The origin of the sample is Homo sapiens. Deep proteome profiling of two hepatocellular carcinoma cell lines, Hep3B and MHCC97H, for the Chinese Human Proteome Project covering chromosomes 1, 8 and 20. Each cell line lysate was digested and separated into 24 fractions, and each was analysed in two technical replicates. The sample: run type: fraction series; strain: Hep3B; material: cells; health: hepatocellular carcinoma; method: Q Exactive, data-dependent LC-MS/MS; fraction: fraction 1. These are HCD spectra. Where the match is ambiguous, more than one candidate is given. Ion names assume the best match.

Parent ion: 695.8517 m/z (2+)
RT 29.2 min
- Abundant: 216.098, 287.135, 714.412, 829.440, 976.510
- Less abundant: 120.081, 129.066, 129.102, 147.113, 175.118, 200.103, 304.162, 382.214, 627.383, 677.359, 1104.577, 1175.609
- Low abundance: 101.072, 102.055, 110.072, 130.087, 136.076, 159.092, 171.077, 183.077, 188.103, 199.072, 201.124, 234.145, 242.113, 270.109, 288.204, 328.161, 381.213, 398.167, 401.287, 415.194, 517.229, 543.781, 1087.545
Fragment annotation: 175.118 y1; 288.204 y2; 401.287 y3; 627.383 y5; 714.412 y6; 829.440 y7; 976.510 y8; 1104.577 y9; 1175.609 y10; 216.098 b2; 287.135 b3; 415.194 b4; 1087.545 y9-NH3; 543.781 y9-H2O++; 199.072 b2-NH3; 270.109 b3-NH3; 398.167 b4-NH3; 188.103 a2; 200.103 int. AQ; 101.072 Imm-Q; 102.055 Imm-E; 120.081 Imm-F
Likeliest peptide: TNAQFDSPEILR
ID confidence: 99%
Precursor error: +0.0 ppm; Matched intensity: 75%; Backbone bonds with an ion: 9 of 11; Species: Homo sapiens